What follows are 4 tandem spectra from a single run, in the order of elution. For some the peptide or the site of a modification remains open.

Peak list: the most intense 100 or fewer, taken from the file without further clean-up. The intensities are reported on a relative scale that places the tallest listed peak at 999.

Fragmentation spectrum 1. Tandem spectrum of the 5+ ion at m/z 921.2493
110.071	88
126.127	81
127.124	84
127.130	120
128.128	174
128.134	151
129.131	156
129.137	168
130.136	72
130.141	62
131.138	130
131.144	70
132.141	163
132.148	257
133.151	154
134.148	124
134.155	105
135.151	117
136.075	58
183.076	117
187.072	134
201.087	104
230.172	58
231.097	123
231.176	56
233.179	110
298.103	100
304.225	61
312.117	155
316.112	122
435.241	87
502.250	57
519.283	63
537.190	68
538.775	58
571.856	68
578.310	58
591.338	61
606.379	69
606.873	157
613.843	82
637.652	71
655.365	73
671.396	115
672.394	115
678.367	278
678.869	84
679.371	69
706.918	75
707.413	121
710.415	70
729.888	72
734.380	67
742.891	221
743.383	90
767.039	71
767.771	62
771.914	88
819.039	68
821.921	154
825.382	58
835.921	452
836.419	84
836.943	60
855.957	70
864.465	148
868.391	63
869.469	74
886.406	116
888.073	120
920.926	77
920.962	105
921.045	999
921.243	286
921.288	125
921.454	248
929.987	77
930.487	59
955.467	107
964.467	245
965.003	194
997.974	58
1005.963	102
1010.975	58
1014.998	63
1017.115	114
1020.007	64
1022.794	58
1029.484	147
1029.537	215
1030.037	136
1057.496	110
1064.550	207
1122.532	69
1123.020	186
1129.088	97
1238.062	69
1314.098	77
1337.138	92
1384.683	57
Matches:
#1 [+304.2071]-EGSSEK[+304.2071]EEGEQEEGETEAEAEGEEAEAK[+304.2071]EEK[+304.2071] isolated at M+2 - 98%
Bonds covered: 13 of 30
Organism: Homo sapiens
Residues the ladder does not order: E1-S3, S4-K6, G9-E10, Q11-E12, E13-G14, E15-T16, A18-E21, G22-E24, A27-K31
Peak identities:
| m/z | ion |
|---|---|
| 835.921 | b10 2+ |
| 678.367 | b7 2+ |
| 132.148 | reporter |
| 964.467 | b12 2+ |
| 742.891 | b8 2+ |
| 1064.550 | y14 2+ |
| 128.128 | reporter |
| 129.137 | reporter |
| 132.141 | reporter |
| 606.873 | y5 2+ |
| 129.131 | reporter |
| 133.151 | reporter |
| 128.134 | reporter |
| 864.465 | y10 2+ |
| 131.138 | reporter |
| 134.148 | reporter |
| 316.112 | internal-EEG |
| 127.130 | reporter |
| 135.151 | reporter |
| 671.396 | y6 2+ |
| 1057.496 | b14 2+ |
| 955.467 | b12-H2O 2+ |
| 134.155 | reporter |
| 298.103 | internal-EEG-H2O |
| 1129.088 | y15 2+ |
| 1337.138 | y19 2+ |
| 678.869 | b7 2+ isotope |
| 127.124 | reporter |
| 836.419 | b10 2+ isotope |
| 613.843 | b6 2+ |
| 126.127 | reporter |
| 706.918 | y7 2+ |
| 130.136 | reporter |
| 855.957 | y10-NH3 2+ |
| 131.144 | reporter |
| 679.371 | b7 2+ 2nd isotope |
| 734.380 | b8-NH3 2+ |
| 1020.007 | b13-H2O 2+ |
| 130.141 | reporter |
| 578.310 | b3 |

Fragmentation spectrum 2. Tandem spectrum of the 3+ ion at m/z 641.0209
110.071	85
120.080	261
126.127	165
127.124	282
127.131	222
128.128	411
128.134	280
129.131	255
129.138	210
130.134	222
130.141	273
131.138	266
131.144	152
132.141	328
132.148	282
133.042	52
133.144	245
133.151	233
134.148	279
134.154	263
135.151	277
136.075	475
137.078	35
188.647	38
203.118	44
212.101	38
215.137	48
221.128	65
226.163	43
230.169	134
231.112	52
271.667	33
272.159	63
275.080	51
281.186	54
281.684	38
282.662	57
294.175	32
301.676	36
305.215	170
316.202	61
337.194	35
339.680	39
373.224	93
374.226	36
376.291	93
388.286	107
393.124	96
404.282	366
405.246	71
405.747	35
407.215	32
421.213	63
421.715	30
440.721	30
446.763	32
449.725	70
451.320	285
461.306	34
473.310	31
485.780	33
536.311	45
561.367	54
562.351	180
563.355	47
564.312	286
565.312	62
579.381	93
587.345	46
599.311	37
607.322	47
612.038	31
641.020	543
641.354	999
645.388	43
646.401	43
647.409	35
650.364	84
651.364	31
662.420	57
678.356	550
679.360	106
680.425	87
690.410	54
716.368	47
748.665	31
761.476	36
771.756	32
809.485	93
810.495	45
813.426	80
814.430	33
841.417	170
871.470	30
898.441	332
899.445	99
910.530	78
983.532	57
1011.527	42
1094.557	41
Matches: none found

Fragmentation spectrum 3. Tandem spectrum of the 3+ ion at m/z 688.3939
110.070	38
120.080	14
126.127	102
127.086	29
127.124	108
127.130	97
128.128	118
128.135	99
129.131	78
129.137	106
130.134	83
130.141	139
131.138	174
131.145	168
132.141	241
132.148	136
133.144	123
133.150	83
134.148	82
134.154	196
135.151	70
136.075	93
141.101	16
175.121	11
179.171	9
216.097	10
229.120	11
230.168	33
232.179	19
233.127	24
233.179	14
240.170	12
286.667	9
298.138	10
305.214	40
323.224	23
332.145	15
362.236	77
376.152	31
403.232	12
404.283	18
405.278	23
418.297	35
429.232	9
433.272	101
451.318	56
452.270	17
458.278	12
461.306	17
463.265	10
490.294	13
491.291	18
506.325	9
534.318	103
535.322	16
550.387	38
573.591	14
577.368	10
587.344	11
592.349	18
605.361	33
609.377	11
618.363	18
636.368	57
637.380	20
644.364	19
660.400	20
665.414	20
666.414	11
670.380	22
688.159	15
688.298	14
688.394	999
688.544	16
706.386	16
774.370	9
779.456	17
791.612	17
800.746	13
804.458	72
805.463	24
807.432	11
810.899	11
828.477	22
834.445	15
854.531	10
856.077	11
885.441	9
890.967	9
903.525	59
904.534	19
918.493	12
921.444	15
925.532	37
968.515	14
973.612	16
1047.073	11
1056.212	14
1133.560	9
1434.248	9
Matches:
#1 [+304.2071]-VMTPAVYAPYDVK[+304.2071] isolated at M+1 - 90%
Bonds covered: 9 of 12
Organism: Homo sapiens
Residues the ladder does not order: M2-T3, P4-A5, Y7-A8
Peak identities:
| m/z | ion |
|---|---|
| 132.141 | reporter |
| 134.154 | reporter |
| 131.138 | reporter |
| 131.145 | reporter |
| 130.141 | reporter |
| 132.148 | reporter |
| 133.144 | reporter |
| 128.128 | reporter |
| 127.124 | reporter |
| 129.137 | reporter |
| 126.127 | reporter |
| 128.135 | reporter |
| 127.130 | reporter |
| 136.075 | imm(Y) |
| 130.134 | reporter |
| 133.150 | reporter |
| 134.148 | reporter |
| 129.131 | reporter |
| 804.458 | b5 |
| 135.151 | reporter |
| 903.525 | b6 |
| 636.368 | b3 |
| 451.318 | y1 |
| 305.214 | intact tag |
| 550.387 | y2 |
| 925.532 | y5 |
| 376.152 | internal-PYD |
| 805.463 | b5 isotope |
| 828.477 | y4 |
| 665.414 | y3 |
| 904.534 | b6 isotope |
| 618.363 | b3-H2O |
| 404.283 | b1 |
| 666.414 | y3 isotope |
| 463.265 | y5 2+ |

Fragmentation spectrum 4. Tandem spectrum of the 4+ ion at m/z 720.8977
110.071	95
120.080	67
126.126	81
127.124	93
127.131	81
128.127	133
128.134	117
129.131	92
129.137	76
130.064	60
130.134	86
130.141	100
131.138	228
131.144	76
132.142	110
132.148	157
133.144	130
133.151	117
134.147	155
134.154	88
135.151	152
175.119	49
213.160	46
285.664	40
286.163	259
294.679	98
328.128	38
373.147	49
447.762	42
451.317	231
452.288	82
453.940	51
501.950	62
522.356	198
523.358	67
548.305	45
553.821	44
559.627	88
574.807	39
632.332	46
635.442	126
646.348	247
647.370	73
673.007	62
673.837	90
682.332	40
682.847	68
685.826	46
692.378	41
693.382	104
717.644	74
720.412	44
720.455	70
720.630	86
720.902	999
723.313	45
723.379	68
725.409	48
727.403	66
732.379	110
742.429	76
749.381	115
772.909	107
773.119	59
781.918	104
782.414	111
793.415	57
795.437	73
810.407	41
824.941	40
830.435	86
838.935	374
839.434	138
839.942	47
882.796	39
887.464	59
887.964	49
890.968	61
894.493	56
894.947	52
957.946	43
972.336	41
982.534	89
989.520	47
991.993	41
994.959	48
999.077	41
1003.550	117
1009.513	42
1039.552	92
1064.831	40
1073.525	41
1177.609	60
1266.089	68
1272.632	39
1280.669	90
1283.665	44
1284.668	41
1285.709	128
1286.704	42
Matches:
#1 [+304.2071]-ASYVAWGHSTVVNPWGEVLAK[+304.2071] isolated at M+1 - 99%
Bonds covered: 13 of 20
Organism: Homo sapiens
Residues the ladder does not order: A1-V4, A5-W6, H8-S9, W15-E17
Peak identities:
| m/z | ion |
|---|---|
| 838.935 | b13 2+ |
| 451.317 | y1 |
| 131.138 | reporter |
| 522.356 | y2 |
| 132.148 | reporter |
| 134.147 | reporter |
| 135.151 | reporter |
| 839.434 | b13 2+ isotope |
| 128.127 | reporter |
| 133.144 | reporter |
| 635.442 | y3 |
| 128.134 | reporter |
| 133.151 | reporter |
| 782.414 | b12 2+ isotope |
| 732.379 | b11 2+ |
| 132.142 | reporter |
| 772.909 | b12-H2O 2+ |
| 781.918 | b12 2+ |
| 130.141 | reporter |
| 110.071 | imm(H) |
| 127.124 | reporter |
| 129.131 | reporter |
| 1039.552 | b7 |
| 673.837 | b10-H2O 2+ |
| 982.534 | b6 |
| 134.154 | reporter |
| 830.435 | b13-NH3 2+ |
| 130.134 | reporter |
| 127.131 | reporter |
| 126.126 | reporter |
| 129.137 | reporter |
| 131.144 | reporter |
| 723.379 | b11-H2O 2+ |
| 682.847 | b10 2+ |
| 523.358 | y2 isotope |
| 887.464 | b14 2+ |
| 373.147 | internal-WGE |
| 887.964 | b14 2+ isotope |
| 725.409 | b4 |
| 839.942 | b13 2+ 2nd isotope |
| 632.332 | b9 2+ |
| 553.821 | y7 2+ |
| 1073.525 | b17 2+ |

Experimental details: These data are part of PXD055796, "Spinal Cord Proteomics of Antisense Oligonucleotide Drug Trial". The origin of the sample is Homo sapiens. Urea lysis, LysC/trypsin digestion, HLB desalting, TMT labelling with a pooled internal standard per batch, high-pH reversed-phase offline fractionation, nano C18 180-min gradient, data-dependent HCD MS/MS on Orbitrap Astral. Cleavage enzyme: trypsin. MS2 spectra: HCD, acquired on Orbitrap Astral.